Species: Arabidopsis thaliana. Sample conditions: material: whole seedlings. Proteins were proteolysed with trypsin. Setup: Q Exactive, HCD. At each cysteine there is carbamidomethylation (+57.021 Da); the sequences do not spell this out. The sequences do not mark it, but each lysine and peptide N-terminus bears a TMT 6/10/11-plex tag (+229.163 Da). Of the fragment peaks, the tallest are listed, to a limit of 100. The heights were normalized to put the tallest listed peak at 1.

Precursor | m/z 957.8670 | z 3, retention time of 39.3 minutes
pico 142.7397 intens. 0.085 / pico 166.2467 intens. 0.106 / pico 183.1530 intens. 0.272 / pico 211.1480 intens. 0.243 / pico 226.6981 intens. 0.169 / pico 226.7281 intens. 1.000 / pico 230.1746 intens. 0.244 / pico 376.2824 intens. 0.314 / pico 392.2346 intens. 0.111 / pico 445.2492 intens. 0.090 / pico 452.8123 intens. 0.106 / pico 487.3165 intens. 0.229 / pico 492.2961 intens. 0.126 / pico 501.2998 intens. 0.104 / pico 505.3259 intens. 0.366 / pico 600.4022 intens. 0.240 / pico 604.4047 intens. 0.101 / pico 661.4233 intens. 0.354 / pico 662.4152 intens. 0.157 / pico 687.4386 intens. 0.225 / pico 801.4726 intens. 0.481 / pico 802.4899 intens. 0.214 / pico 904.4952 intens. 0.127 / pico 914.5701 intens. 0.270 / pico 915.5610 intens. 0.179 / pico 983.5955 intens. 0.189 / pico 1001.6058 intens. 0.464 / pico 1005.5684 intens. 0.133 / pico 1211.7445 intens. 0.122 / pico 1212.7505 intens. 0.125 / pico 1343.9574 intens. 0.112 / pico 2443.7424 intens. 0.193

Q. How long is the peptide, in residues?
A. Peptide length = 23 residues.

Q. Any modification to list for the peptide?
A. No modifications to list.

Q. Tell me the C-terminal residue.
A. Lysine, i.e. K.

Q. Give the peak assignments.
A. 801.4726 is b(6) | 1001.6058 is b(8) | 505.3259 is y(2) | 661.4233 is y(4) | 376.2824 is y(1) | 183.1530 is int PL-CO | 914.5701 is b(7) | 230.1746 is intact tag | 211.1480 is int PL | 600.4022 is b(4) | 487.3165 is b(3) | 687.4386 is b(5) | 983.5955 is b(8)-H2O | 915.5610 is b(7) M+1 | 662.4152 is y(4) M+1 | 1005.5684 is y(7) | 1212.7505 is b(10) M+1 | 1211.7445 is b(10) | 604.4047 is y(3)

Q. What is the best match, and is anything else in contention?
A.
  VSALSNLSPLLGQNQDTNEGVEK	99%

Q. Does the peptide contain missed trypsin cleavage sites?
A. Count: 0.

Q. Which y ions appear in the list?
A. y1, y2, y3, y4 and y7.

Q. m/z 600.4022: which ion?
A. m/z 600.4022 is assigned as b(4), that is, the first 4 residues (VSAL), charge 1+.

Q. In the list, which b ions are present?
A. b3, b4, b5, b6, b7, b8 and b10.